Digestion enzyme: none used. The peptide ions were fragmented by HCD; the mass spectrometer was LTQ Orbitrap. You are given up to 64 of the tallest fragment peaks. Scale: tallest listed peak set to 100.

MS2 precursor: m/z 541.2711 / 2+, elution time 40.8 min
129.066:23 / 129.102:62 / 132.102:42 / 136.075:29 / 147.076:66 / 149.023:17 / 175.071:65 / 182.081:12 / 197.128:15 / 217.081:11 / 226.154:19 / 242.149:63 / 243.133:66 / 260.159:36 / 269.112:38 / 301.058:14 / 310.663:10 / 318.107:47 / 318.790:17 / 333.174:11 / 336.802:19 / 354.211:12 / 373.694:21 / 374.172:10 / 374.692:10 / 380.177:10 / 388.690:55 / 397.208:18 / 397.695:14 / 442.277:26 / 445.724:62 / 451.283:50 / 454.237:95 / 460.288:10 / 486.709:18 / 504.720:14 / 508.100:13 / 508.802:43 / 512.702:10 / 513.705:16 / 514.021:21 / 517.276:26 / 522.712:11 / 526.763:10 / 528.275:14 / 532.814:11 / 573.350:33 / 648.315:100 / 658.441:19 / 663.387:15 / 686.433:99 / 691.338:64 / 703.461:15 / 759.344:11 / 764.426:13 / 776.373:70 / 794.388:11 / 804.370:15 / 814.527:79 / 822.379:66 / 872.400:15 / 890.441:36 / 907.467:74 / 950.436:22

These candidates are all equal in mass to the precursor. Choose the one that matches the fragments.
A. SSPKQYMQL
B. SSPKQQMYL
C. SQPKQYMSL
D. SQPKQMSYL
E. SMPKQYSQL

Option A, SSPKQYMQL. Counting the matched b and y ions gives 9 for A, 6 for B, 2 for C, 2 for D and 4 for E.

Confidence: 99%
Fragment annotation: 648.315: int(PKQYM), 454.237: y7++, 907.467: y7, 776.373: int(PKQYMQ), 822.379: b7, 147.076: a2, 243.133: y2-NH3, 175.071: b2, 691.338: b6, 242.149: y2-H2O, 445.724: y7-NH3++, 132.102: y1, 890.441: y7-NH3, 260.159: y2, 136.075: immonium Y, 517.276: int(PKQY), 950.436: b8, 804.370: b7-H2O, 528.275: b5, 354.211: int(PKQ), 794.388: a7, 374.172: y3-NH3
Further peaks fit a co-eluting peptide: GRVFIIKSY (2+), giving 182.081: y1, 269.112: y2, 397.208: y3, 573.350: b5, 686.433: b6, 814.527: b7